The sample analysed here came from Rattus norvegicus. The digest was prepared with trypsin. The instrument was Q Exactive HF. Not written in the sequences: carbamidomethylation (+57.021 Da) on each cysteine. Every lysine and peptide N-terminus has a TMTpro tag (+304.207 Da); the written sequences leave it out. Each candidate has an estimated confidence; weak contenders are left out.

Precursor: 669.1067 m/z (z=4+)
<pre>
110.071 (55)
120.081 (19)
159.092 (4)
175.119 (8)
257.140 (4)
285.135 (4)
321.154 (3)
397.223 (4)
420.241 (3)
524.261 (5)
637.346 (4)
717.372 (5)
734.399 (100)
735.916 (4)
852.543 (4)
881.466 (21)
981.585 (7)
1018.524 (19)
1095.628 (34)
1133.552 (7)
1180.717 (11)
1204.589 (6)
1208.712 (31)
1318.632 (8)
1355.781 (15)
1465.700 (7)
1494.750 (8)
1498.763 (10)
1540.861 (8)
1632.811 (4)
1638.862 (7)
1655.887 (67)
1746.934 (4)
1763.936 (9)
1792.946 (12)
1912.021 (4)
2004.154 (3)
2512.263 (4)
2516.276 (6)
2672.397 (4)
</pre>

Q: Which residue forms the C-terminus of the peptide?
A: R, that is, arginine.

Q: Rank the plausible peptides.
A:
1. DKENIFNADHFPLWYR (confidence 0.99)

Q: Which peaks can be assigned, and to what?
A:
110.071	imm(H)
120.081	imm(F)
159.092	imm(W)
175.119	y1+
257.140	HF-CO internal
285.135	HF internal
321.154	y2-NH3+
397.223	PLW internal
420.241	b1+
524.261	y3+
637.346	y4+
717.372	y5-NH3+
734.399	y5+
852.543	b2+
881.466	y6+
981.585	b3+
1018.524	y7+
1095.628	b4+
1133.552	y8+
1180.717	a5+
1204.589	y9+
1208.712	b5+
1318.632	y10+
1355.781	b6+
1465.700	y11+
1540.861	b8+
1638.862	b9-NH3+
1655.887	b9+
1792.946	b10+

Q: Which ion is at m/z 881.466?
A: At m/z 881.466 the ion is y6+, which denotes the last 6 residues (FPLWYR), charge 1+.

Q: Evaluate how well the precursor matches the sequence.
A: m/z calculated: 669.1072. Resulting error: -0.7 ppm.

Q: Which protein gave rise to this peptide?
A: Voltage-dependent calcium channel subunit alpha-2/delta-3 (Cacna2d3, Q8CFG5), residues 750 to 765.